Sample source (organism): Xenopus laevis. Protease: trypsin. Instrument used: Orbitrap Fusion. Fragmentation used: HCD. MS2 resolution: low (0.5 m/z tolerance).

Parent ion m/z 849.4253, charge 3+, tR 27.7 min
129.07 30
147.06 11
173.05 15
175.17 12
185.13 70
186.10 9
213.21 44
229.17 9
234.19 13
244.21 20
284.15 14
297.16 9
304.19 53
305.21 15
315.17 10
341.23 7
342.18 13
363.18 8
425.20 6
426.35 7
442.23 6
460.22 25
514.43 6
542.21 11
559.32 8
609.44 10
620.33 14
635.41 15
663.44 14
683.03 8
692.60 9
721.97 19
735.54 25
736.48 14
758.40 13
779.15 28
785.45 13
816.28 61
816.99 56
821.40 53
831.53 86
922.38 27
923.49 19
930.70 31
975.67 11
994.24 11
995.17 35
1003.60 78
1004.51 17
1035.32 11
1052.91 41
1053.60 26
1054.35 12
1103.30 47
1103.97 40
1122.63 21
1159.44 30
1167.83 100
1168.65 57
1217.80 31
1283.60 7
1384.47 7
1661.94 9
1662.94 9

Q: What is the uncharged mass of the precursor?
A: Result 2545.254 Da; calc: (m/z − 1.00728) × 3.

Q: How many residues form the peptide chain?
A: Number of residues: 22.

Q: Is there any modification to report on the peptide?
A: No, there is none to report.

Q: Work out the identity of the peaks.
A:
m/z 175.17: y1 +R
m/z 304.19: y2 +E
m/z 635.41: y5 +SED
m/z 821.40: y7 +VS
m/z 922.38: y8 +T
m/z 1035.32: y9 +I
m/z 930.70: y16(2+)
m/z 995.17: y17(2+) +E
m/z 1052.91: y18(2+) +D
m/z 1103.30: y19(2+) +T
m/z 1167.83: y20(2+) +E
m/z 779.15: y20(3+)
m/z 213.21: b2 +IV
m/z 342.18: b3 +E
m/z 692.60: b12(2+)
m/z 425.20: b4-18
m/z 426.35: b4-17
m/z 185.13: a2
m/z 923.49: y8 isotope

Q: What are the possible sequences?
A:
- IVETDETVRKPDQITVSSEDER (0.99)